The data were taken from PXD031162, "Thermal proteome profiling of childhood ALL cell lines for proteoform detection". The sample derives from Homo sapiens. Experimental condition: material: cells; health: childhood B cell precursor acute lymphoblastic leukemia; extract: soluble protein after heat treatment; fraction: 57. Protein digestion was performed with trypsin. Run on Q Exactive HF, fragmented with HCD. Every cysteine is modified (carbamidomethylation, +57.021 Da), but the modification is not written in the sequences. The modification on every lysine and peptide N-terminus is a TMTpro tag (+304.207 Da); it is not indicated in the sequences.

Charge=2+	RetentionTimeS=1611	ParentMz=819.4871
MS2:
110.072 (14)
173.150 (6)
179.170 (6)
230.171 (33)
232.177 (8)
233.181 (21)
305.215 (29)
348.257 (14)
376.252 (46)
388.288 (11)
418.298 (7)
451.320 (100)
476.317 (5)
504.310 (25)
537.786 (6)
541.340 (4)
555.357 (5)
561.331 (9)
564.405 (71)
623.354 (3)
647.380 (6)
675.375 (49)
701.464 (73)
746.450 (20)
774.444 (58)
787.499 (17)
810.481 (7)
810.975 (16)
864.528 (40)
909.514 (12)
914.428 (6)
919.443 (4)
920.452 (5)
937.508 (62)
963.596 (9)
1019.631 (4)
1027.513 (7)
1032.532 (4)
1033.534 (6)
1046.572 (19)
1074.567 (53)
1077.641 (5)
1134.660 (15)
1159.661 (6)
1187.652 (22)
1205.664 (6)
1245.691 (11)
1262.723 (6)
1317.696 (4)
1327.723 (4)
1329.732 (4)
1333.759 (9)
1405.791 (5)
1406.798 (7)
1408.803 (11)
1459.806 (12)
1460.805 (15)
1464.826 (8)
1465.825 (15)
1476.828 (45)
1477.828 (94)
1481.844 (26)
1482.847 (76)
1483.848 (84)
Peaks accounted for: y1 451.32 | y2 564.41 | y3 701.46 | y4 864.53 | y5 963.60 | y6 1077.64 | y7 1134.66 | y8 1262.72 | b1 376.25 | b2 504.31 | b3 561.33 | b4 675.38 | b5 774.44 | b6 937.51 | b7 1074.57 | b7++ 537.79 | b8 1187.65 | y8-NH3 1245.69 | y8-NH3++ 623.35 | a1 348.26 | a2 476.32 | a4 647.38 | a5 746.45 | a6 909.51 | a7 1046.57 | a8 1159.66 | parent-H2O++ 810.48 | parent-NH3++ 810.98 | immonium H 110.07 | tag ion 305.22
Ranking:
#1 AQGNVYHLK (almost certain, 99%)
Mass error: +3.1 ppm | Bonds covered: 8 of 8 | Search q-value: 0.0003 | Source protein: LIM domain transcription factor LMO4 (LMO4, P61968) | Protein's organism: Homo sapiens | Observed mass: 1636.960 Da | Order taken from the database: none